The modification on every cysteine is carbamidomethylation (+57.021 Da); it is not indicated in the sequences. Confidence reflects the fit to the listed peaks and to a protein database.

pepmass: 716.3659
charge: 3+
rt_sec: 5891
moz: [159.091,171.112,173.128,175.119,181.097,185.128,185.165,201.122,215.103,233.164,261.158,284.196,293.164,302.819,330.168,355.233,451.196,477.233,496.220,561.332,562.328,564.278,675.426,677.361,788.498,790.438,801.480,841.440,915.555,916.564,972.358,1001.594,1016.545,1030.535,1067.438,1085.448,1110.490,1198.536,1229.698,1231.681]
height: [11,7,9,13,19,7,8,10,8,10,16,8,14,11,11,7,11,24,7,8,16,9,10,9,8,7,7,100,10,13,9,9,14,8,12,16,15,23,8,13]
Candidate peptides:
#1 GILAVAWSM(+15.99)ADPELLLSCGK, fairly confident
Molecular formula: C95H155N23O29S2
Calculated mass: 2146.0802 Da
Error: -2.0 ppm
Bonds covered: 8 of 19
Neutral mass: 2146.076 Da
Annotated peaks: 1016.55 y9; 451.20 y4; 159.09 imm W; 564.28 y5; 677.36 y6; 284.20 b3; 790.44 y7; 171.11 b2; 355.23 b4

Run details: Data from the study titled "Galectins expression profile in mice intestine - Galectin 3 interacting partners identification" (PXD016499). The biological material was derived from Mus musculus. The sample: strain: C57BL/6; material: jejunum enterocytes. The peptides come from proteins digested with trypsin. Fragmentation type: HCD.